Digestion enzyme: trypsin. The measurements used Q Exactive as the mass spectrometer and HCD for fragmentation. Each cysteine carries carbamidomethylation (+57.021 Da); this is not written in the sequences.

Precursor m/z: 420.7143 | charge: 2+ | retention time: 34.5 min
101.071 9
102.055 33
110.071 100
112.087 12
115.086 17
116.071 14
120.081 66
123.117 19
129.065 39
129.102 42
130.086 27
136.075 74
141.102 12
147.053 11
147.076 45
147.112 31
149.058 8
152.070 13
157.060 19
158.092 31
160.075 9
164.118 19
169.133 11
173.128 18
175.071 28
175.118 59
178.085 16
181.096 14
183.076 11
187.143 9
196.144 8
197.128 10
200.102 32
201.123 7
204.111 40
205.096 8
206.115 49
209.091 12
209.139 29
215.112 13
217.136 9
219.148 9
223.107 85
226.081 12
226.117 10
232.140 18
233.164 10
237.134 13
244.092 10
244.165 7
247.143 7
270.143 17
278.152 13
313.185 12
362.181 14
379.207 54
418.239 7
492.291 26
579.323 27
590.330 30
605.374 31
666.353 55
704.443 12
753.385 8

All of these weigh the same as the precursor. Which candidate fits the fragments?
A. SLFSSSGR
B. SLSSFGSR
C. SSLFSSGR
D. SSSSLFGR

Option D. b and y ions matched to peaks: 4 for A, 3 for B, 5 for C and 8 for D.

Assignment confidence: almost certain, 99%
Interpreted peaks:
m/z 175.118: y1+
m/z 232.140: y2+
m/z 379.207: y3+
m/z 492.291: y4+
m/z 579.323: y5+
m/z 666.353: y6+
m/z 753.385: y7+
m/z 175.071: b2+
m/z 158.092: y1-NH3+
m/z 215.112: y2-NH3+
m/z 362.181: y3-NH3+
m/z 157.060: b2-H2O+
m/z 244.092: b3-H2O+
m/z 147.076: a2+
m/z 112.087: immonium R-NH3
m/z 120.081: immonium F